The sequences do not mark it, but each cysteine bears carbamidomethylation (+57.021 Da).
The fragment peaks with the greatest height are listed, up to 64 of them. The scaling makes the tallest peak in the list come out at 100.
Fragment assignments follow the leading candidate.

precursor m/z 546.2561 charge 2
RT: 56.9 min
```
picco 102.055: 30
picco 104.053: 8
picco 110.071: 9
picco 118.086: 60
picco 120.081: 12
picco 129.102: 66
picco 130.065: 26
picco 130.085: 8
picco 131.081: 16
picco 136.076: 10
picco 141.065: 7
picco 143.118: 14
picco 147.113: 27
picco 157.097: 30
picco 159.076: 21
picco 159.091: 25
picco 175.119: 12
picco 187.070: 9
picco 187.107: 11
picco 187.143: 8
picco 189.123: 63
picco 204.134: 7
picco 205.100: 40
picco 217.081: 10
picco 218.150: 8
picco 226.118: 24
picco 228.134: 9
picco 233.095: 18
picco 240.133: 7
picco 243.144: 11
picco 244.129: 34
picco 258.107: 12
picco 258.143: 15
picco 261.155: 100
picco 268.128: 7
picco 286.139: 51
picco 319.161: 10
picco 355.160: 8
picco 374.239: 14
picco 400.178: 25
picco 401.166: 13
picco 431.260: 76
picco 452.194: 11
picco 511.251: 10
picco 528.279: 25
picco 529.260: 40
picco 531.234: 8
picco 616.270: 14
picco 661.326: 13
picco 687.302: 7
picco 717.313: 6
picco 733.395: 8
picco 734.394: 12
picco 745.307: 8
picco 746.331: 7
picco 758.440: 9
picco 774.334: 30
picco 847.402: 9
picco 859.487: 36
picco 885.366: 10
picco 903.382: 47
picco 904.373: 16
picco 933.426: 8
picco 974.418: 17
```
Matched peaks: 118.09 = y(1) +V; 189.12 = y(2) +A; 933.43 = y(8); 159.08 = b(2) +AS; 531.23 = b(5) +EKD; 774.33 = b(7) +GW; 903.38 = b(8) +E; 452.19 = b(8)^2+; 974.42 = b(9) +A; 141.07 = b(2)-18; 885.37 = b(8)-18; 131.08 = a(2); 102.06 = imm. E; 159.09 = imm. W
Interpretation: ASEKDGWEAV (98%)
Monoisotopic mass: 1090.4931 Da; Error: +4.2 ppm

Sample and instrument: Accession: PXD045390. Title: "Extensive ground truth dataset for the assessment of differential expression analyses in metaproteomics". The digesting enzyme was trypsin. Fragmentation by HCD; spectra measured on Orbitrap Exploris 480.